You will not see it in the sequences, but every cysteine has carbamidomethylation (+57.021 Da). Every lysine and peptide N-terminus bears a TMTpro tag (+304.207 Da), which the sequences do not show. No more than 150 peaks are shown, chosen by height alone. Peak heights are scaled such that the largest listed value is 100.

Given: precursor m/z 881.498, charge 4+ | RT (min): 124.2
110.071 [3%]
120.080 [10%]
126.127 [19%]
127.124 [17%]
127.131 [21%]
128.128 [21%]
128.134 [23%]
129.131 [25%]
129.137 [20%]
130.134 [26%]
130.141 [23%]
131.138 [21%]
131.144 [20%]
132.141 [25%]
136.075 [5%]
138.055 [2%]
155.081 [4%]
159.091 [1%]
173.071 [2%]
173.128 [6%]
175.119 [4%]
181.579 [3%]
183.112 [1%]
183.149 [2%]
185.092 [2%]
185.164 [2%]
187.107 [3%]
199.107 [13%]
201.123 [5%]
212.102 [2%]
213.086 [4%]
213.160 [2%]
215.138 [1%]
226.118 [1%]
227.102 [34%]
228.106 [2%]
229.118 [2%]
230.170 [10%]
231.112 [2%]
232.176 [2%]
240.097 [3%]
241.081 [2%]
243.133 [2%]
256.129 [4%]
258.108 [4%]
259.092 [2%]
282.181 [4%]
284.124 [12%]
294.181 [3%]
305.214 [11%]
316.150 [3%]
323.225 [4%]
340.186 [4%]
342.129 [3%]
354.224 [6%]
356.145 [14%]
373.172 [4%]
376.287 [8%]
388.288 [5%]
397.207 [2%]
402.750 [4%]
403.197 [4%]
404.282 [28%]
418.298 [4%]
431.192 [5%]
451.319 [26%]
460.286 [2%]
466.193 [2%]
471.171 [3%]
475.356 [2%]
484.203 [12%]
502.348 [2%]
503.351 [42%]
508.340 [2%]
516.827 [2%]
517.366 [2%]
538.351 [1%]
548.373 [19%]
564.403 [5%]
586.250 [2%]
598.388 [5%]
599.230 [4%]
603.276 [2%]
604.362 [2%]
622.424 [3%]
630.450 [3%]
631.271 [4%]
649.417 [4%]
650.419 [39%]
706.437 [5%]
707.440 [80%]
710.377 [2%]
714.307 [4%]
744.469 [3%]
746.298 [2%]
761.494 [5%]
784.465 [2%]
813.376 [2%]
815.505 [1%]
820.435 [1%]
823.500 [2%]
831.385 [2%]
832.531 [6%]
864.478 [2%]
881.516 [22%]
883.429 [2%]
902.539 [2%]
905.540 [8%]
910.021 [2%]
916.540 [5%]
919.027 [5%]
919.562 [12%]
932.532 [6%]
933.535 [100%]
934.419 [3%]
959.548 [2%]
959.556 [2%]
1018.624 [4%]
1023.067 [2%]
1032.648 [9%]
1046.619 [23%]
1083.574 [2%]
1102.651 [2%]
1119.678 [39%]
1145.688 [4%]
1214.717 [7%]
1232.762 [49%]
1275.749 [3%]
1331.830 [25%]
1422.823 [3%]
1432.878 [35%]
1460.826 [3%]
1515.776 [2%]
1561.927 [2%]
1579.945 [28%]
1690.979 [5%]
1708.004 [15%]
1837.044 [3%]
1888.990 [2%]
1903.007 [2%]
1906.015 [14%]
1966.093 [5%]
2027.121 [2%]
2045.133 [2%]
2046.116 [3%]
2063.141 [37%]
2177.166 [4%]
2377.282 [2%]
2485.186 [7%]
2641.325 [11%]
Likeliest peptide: VVFGPELVSLDPEEQFTVLSLSAGRPK, secure, 99%
PTMs: only the fixed ones; Formula: C149[13C]14H262N34[15N]4O47; Explained intensity: 83%; Backbone bonds with an ion: 22 of 26; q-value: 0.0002; Source protein: Major vault protein (Mvp, Q9EQK5); Residues: 480-506; Organism: Mus musculus
Peaks accounted for: y1 at 451.319 | y2 at 548.373 | y4 at 761.494 | y5 at 832.531 | y6 at 919.562 | y6++ at 460.286 | y7 at 1032.648 | y7++ at 516.827 | y8 at 1119.678 | y9 at 1232.762 | y10 at 1331.830 | y11 at 1432.878 | y12 at 1579.945 | y13 at 1708.004 | y14 at 1837.044 | y14++ at 919.027 | y15 at 1966.093 | y16 at 2063.141 | b1 at 404.282 | b2 at 503.351 | b3 at 650.419 | b4 at 707.440 | b6 at 933.535 | b7 at 1046.619 | b8 at 1145.688 | b11 at 1460.826 | y4-NH3 at 744.469 | y5-NH3 at 815.505 | y6-NH3 at 902.539 | y8-NH3 at 1102.651 | y12-H2O at 1561.927 | y13-NH3 at 1690.979 | y14-H2O++ at 910.021 | y16-H2O at 2045.133 | y16-NH3 at 2046.116 | y16-H2O++ at 1023.067 | b9-H2O at 1214.717 | a1 at 376.287 | a2 at 475.356 | a3 at 622.424 | a6 at 905.540 | a7 at 1018.624 | int. GP at 155.081 | int. SL-CO at 173.128 | int. SL-H2O at 183.112 | int. DP-CO at 185.092 | int. LV-CO at 185.164 | int. VS at 187.107 | int. PE-CO at 199.107 | int. SL at 201.123 | int. DP at 213.086 | int. LV at 213.160 | int. EL-CO at 215.138 | int. PE at 227.102 | int. LD at 229.118 | int. EQ-H2O at 240.097 | int. EE-H2O at 241.081 | int. EL at 243.133 | int. EQ at 258.108 | int. EE at 259.092 | int. GPE at 284.124 | int. SLD at 316.150 | int. PEL at 340.186 | int. DPE at 342.129 | int. PEE at 356.145 | int. GPEL at 397.207 | int. FGPE at 431.192 | int. DPEE at 471.171 | int. PEEQ at 484.203 | int. PEEQF at 631.271 | Imm-F at 120.080 | cleaved tag at 305.214 | reporter at 126.127 | reporter at 127.124 | reporter at 127.131 | reporter at 128.128 | reporter at 128.134 | reporter at 129.131 | reporter at 129.137 | reporter at 130.134 | reporter at 130.141 | reporter at 131.138 | reporter at 131.144 | reporter at 132.141 | int. PE isotope at 228.106

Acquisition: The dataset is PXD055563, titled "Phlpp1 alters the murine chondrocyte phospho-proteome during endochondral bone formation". Sample from Mus musculus. Sample details: material: chondrocytes; extract: total protein (unenriched); fraction: 01. Digestion: trypsin. Acquisition instrument: Orbitrap Fusion Lumos.